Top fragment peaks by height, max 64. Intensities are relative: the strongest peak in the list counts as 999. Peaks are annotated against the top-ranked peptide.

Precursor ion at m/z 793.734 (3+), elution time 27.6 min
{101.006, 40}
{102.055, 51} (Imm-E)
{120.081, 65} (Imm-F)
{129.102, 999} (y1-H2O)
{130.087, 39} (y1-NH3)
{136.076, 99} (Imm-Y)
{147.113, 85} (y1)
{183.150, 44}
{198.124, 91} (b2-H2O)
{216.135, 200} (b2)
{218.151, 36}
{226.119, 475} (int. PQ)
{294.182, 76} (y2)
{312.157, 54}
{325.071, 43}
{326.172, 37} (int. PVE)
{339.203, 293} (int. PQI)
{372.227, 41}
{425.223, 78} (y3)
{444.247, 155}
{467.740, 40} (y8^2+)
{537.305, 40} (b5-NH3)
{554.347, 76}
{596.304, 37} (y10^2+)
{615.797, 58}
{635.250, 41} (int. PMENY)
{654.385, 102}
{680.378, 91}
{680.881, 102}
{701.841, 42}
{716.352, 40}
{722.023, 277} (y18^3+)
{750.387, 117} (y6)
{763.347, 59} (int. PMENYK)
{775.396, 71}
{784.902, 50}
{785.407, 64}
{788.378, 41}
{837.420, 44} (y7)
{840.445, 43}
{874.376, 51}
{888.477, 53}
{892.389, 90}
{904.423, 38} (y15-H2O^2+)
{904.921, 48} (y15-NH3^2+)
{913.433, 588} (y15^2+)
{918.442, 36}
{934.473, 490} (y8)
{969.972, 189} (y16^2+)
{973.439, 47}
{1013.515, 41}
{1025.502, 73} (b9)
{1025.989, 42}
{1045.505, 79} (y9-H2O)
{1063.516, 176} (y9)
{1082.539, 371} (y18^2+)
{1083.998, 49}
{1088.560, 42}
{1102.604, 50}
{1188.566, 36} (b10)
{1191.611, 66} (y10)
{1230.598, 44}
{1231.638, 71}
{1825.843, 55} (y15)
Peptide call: SKPQIPMENYKEPSPVEMFK
P(correct): 99%
Alternatives: none in contention
Molecular formula: C107H167N25O32S2; Theoretical neutral mass: 2378.1650 Da; Intensity explained: 75%; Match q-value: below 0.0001; Protein match: 7,8-didemethyl-8-hydroxy-5-deazariboflavin synthase (cofG, Q6LYV9); Neutral mass: 2378.180 Da

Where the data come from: The study covers Nitratidesulfovibrio vulgaris str. Hildenborough and Methanococcus maripaludis S2. Proteins were subjected to digestion with trypsin. Instrument = Orbitrap Exploris 480; fragmentation = HCD.